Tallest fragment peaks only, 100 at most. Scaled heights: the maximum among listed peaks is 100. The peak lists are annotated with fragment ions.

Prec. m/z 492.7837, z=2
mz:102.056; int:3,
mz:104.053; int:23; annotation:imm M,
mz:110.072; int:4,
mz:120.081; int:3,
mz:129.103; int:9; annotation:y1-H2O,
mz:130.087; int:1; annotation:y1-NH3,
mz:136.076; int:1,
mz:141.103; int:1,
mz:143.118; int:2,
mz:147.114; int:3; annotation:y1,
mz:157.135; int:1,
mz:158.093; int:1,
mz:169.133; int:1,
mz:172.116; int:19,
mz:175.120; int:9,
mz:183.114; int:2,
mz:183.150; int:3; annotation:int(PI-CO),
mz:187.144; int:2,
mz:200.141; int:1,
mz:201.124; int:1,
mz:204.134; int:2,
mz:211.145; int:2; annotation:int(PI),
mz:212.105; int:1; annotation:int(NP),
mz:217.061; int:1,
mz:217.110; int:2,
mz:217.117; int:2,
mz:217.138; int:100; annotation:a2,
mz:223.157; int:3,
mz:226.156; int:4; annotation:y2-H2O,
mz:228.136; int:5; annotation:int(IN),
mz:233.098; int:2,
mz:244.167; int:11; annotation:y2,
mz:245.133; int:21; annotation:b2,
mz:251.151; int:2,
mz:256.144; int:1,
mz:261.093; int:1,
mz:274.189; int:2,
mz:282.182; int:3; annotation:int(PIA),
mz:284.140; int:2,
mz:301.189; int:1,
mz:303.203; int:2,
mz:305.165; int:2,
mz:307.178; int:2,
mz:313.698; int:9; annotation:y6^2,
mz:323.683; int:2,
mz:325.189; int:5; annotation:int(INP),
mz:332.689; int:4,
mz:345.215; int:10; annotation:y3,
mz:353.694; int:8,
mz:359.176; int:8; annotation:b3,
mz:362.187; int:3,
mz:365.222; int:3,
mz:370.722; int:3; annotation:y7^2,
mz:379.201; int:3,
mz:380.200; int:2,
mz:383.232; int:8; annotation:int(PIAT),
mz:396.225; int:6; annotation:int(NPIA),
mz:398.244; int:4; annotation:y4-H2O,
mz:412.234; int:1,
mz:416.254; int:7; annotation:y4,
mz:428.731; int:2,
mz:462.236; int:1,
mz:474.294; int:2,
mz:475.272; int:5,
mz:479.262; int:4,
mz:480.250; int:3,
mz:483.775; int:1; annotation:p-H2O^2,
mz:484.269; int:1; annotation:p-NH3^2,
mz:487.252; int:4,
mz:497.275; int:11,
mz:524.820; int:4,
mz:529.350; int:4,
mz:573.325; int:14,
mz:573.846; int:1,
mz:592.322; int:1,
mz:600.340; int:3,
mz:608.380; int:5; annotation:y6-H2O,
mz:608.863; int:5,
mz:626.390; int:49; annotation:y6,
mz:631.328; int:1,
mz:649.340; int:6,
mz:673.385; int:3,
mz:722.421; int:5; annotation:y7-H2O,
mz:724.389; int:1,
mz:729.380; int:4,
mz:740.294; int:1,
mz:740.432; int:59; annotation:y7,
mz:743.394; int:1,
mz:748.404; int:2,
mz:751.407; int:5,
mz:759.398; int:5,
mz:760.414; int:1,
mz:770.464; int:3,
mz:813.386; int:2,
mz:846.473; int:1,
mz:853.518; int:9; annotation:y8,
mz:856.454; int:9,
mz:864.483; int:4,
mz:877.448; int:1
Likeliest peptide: MINPIATPK (confidence 99%)
Mods: none | Precursor error: +5.5 ppm | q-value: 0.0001 | From protein: Endoribonuclease, L-PSP family (DVU_2203, Q729Z4) | Residues whose order the peaks leave open: P4-I5
Likely also present: KATDAIEVGTGMVGK, charge 3, m/z 492.93; its peaks: b2 200.141, y2 204.134, b3 301.189, y3 303.203, b5 487.252, b6 600.340, y7 649.340, b7 729.380, y8 748.404, y9 877.448

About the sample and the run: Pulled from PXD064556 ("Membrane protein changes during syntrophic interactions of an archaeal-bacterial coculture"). The study's record names Nitratidesulfovibrio vulgaris str. Hildenborough and Methanococcus maripaludis S2. Sample details: material: whole cells; medium: CCMA medium, anaerobic, 37 °C; time: stationary phase. Proteins were subjected to digestion with trypsin. The measurements used Orbitrap Exploris 480 as the mass spectrometer and HCD for fragmentation.